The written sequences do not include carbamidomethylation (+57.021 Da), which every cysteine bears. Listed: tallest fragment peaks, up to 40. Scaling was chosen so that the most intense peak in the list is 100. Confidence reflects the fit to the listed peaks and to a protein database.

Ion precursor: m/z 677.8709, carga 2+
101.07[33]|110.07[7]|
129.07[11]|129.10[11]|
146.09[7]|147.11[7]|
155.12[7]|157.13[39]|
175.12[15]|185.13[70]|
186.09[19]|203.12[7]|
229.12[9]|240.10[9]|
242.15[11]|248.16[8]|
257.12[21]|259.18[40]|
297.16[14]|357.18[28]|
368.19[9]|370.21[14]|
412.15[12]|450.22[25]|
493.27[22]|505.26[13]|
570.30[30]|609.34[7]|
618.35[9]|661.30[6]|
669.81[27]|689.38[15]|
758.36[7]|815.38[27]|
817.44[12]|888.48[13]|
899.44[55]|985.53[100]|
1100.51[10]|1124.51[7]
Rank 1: LAGQPAQALQETK (near certain)
Modified residues: none
Calculated mass: 1353.7252 Da
Precursor mass error: +1.5 ppm
Cleavages seen: 10 of 12
Source protein: Enoyl-CoA hydratase (FRAAL5483, Q0REJ3)
Organism: Frankia alni
Observed mass: 1353.727 Da
Peak labels:
mz,ion
147.11,y1
248.16,y2
505.26,y4
618.35,y5
689.38,y6
817.44,y7
888.48,y8
985.53,y9
493.27,y9(2+)
185.13,b2
242.15,b3
370.21,b4
129.10,y1-H2O
157.13,a2
129.07,int. AG
186.09,int. GQ
297.16,int. QPA
368.19,int. PAQA
609.34,int. PAQALQ
101.07,immonium Q
Looks chimeric with: QQDGLGGMPPGGSR (2+), giving y1 175.12, b2 257.12, y6 570.30, y8 758.36, y9 815.38, y12 1100.51

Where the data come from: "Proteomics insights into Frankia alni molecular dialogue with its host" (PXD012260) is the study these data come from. The sample analysed here came from Frankia alni ACN14a. Sample conditions: strain: ACN14a. Cleaved with trypsin. These spectra were measured on Q Exactive.